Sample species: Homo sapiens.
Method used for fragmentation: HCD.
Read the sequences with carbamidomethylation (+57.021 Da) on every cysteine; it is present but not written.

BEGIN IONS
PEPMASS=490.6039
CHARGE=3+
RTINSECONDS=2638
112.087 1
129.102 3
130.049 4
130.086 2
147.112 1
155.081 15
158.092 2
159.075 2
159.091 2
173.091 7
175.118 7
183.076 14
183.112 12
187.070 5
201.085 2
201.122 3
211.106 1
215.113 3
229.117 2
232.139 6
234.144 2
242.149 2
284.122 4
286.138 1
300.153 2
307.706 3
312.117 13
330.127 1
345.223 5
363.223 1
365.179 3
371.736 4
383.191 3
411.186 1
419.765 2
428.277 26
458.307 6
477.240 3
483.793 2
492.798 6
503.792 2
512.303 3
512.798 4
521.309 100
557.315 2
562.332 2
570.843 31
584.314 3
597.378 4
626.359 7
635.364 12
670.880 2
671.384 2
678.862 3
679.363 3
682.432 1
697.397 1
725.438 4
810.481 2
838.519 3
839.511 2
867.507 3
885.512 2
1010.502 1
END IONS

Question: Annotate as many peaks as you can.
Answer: 458.31 (y4), 307.71 (y5++), 371.74 (y6++), 428.28 (y7++), 492.80 (y8++), 521.31 (y9++), 570.84 (y10++), 635.36 (y11++), 670.88 (y12++), 201.09 (b2), 330.13 (b3), 597.38 (y5-NH3), 725.44 (y6-NH3), 363.22 (y6-NH3++), 838.52 (y7-NH3), 419.77 (y7-NH3++), 483.79 (y8-H2O++), 512.30 (y9-H2O++), 512.80 (y9-NH3++), 562.33 (y10-NH3++), 626.36 (y11-H2O++), 183.08 (b2-H2O), 312.12 (b3-H2O), 411.19 (b4-H2O), 173.09 (a2), 159.08 (internal GE-CO), 187.07 (internal GE), 201.12 (internal EV-CO), 211.11 (internal EV-H2O), 229.12 (internal EV), 242.15 (internal LQ), 286.14 (internal EVG), 300.15 (internal AEV), 112.09 (imm(R-NH3)), 671.38 (y12++ iso1)

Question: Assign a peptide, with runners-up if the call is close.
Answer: EAEVGELQRRLLG - very high, 99%